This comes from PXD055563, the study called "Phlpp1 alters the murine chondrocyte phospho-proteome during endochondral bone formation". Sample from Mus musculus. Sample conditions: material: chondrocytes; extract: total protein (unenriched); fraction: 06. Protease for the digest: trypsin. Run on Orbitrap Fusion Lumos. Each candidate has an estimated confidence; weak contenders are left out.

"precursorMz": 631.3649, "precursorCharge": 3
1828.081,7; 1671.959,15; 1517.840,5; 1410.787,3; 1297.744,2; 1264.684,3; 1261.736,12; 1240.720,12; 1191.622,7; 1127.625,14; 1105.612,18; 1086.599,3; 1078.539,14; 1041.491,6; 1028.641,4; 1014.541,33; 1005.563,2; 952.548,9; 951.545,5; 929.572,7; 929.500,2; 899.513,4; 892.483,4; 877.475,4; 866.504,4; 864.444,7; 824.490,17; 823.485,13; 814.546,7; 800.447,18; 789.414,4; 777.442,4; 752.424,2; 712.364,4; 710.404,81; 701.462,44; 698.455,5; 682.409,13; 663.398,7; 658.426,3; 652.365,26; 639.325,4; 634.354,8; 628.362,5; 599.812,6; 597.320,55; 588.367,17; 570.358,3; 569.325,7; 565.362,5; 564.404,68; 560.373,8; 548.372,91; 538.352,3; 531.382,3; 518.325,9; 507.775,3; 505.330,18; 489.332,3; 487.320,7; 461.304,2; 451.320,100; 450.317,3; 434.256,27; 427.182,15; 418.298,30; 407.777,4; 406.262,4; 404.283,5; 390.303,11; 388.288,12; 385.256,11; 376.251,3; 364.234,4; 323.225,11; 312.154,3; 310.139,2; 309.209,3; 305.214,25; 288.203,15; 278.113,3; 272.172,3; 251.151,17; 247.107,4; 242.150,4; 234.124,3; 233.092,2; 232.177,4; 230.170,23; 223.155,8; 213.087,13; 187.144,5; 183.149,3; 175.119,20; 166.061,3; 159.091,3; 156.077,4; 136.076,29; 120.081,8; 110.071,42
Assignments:
y1 451.320
y2 564.404
y3 701.462
y4 814.546
y4++ 407.777
y5 929.572
y6 1028.641
y8 1240.720
b1 418.298
b2 505.330
b3 652.365
b5 864.444
b7 1078.539
b8 1191.622
y10-CH4SO 1410.787
b2-H2O 487.320
b3-CH4SO 588.367
b3-H2O 634.354
b5-CH4SO 800.447
b6-CH4SO 899.513
b7-CH4SO 1014.541
b8-CH4SO 1127.625
b9-CH4SO 1264.684
a1 390.303
internal-PDV 312.154
internal-LHI 364.234
internal-PDVD 427.182
imm. H 110.071
intact tag 305.214
Peptide call: [TMTpro]-ISM[Oxidation]PDVDLHIK[TMTpro]
ID confidence: about even, 50%
Lower-ranked matches: [TMTpro]-ISM[Oxidation]PDVDLHLK[TMTpro], about even, 50%
The I/L forms fit the peaks equally well.
Likely co-fragmented peptide: [TMTpro]-EYLLQYNDPK[TMTpro] (3+, m/z 631.02): y2 548.372, b2 597.320, y3 663.398, b3 710.404, y4 777.442, b4 823.485, b5 951.545